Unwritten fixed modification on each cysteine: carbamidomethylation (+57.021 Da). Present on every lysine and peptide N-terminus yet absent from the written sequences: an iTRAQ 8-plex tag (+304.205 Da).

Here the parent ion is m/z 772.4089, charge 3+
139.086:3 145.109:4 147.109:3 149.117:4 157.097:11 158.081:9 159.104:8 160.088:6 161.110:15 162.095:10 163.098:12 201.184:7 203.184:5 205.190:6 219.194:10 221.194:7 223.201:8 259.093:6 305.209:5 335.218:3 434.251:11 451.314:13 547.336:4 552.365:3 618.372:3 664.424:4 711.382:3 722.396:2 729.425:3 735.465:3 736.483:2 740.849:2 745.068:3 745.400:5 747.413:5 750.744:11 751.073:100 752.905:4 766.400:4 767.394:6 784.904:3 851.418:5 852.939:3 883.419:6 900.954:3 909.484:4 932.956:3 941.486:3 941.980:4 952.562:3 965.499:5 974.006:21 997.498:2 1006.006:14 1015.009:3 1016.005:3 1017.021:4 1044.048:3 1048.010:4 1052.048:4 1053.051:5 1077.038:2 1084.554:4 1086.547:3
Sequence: ELAEM[+15.9949]RDEANTANVK (90%)
Modifications: oxidation on M5
Calculated mass: 2314.2048 Da
Mass error: +0.0 ppm
Matched intensity: 41%
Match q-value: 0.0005
Protein match: Uncharacterized protein (PTTT1_LOCUS47237, A0A8J9TLQ0)
Neutral mass: 2314.205 Da
Stretches of unproven order: R6-T11
Peaks accounted for:
451.31: y1
664.42: y3
735.47: y4
711.38: y10^2
784.90: y11^2
941.49: y14^2
434.25: b1
547.34: b2
618.37: b3
747.41: b4
883.42: b13^2
932.96: b14^2
752.91: y11-CH4SO^2
909.48: y14-CH4SO^2
751.07: prec-CH4SO^3
766.40: prec-H2O^3
305.21: whole tag
941.98: y14^2+i

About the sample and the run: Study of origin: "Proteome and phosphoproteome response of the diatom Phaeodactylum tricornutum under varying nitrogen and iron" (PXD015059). The biological source of the sample is Phaeodactylum tricornutum. Conditions of this sample: material: cells. Proteolysis: trypsin. Data were collected on LTQ Orbitrap Velos.